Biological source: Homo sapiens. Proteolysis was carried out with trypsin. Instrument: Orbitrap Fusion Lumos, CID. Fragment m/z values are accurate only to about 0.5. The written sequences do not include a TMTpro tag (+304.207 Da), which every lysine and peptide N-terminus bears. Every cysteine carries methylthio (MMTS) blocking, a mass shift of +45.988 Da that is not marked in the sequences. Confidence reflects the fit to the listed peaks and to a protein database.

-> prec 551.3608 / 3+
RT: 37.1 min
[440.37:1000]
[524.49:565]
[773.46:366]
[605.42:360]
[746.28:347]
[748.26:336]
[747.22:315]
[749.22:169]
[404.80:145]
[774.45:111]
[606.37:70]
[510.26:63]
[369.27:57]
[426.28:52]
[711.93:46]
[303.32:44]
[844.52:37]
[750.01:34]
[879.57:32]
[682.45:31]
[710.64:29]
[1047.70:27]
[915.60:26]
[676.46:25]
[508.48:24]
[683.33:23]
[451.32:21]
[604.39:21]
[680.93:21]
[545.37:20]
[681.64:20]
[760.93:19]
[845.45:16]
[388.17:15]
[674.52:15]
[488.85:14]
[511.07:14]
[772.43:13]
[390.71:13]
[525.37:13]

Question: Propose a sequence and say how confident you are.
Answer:
  KAAPAPGK (0.99)

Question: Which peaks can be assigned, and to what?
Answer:
| m/z | ion |
|---|---|
| 303.32 | y3++ |
| 369.27 | b1++ |
| 404.80 | b2++ |
| 440.37 | b3++ |
| 451.32 | y1 |
| 508.48 | y2 |
| 524.49 | b5++ |
| 545.37 | prec-H2O+++ |
| 605.42 | y3 |
| 606.37 | y3 13C |
| 676.46 | y4 |
| 773.46 | y5 |
| 774.45 | y5 13C |
| 844.52 | y6 |
| 845.45 | y6 13C |
| 879.57 | b3 |
| 915.60 | y7 |
| 1047.70 | b5 |

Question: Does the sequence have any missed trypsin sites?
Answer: 1 in total, after K1.

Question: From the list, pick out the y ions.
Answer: y1, y2, y3, y4, y5, y6 and y7.

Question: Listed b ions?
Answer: b1, b2, b3 and b5.

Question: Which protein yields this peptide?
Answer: Treacle protein (TCOF1, Q13428), residues 237 to 244.